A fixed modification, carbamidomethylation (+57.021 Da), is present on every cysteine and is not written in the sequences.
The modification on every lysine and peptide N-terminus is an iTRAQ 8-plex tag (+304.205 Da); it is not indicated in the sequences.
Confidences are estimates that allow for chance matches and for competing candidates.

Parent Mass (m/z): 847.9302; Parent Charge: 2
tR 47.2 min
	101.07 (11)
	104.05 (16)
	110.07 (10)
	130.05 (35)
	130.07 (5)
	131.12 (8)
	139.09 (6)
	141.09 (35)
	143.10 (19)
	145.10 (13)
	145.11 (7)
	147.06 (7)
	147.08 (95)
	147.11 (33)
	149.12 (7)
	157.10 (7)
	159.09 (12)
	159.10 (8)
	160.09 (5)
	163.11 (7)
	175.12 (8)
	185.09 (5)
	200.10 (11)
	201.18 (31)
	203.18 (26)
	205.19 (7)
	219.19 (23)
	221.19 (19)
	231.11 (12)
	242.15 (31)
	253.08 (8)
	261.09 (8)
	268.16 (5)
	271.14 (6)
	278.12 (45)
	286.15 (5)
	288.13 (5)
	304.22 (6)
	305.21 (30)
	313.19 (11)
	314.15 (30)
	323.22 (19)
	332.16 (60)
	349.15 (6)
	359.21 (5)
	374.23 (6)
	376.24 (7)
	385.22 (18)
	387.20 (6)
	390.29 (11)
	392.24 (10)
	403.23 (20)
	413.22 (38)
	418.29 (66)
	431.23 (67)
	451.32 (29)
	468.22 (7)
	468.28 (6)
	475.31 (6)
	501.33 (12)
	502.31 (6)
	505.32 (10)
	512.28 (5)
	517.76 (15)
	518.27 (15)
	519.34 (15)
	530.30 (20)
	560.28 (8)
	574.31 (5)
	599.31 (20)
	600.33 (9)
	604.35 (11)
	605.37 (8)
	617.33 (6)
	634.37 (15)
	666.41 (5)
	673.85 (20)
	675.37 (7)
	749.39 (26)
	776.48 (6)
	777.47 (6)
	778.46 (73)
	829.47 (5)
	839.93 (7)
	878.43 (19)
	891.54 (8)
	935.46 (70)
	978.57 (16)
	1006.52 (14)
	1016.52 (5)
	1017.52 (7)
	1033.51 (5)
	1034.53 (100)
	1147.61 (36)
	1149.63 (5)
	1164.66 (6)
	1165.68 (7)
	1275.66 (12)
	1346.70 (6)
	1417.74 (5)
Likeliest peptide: SLEDEGVLQAAMQ
How sure: very strong, 99%
Chemical formula: C64[13C]7H119N18[15N]O26S | Theoretical neutral mass: 1693.8500 Da | Explained intensity: 33% | Backbone bonds with an ion: 12 of 12 | Organism: Penaeus vannamei | Neutral mass: 1693.846 Da
Matched peaks: [(147.08, "y1"), (278.12, "y2"), (349.15, "y3"), (392.24, "b1"), (505.32, "b2"), (634.37, "b3"), (749.39, "b4"), (878.43, "b5"), (935.46, "b6"), (1034.53, "b7"), (1147.61, "b8"), (1275.66, "b9"), (1346.70, "b10"), (1417.74, "b11"), (130.05, "y1-NH3"), (261.09, "y2-NH3"), (1016.52, "b7-H2O"), (313.19, "int LQA"), (101.07, "imm. Q"), (104.05, "imm. M"), (305.21, "whole tag")]

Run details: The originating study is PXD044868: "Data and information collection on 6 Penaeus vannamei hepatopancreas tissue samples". Sample: Penaeus vannamei. Conditions of this sample: material: hepatopancreas; treatment: white spot syndrome virus infection; time: 12 h post infection. Cleaved with trypsin. Which instrument? Q Exactive HF.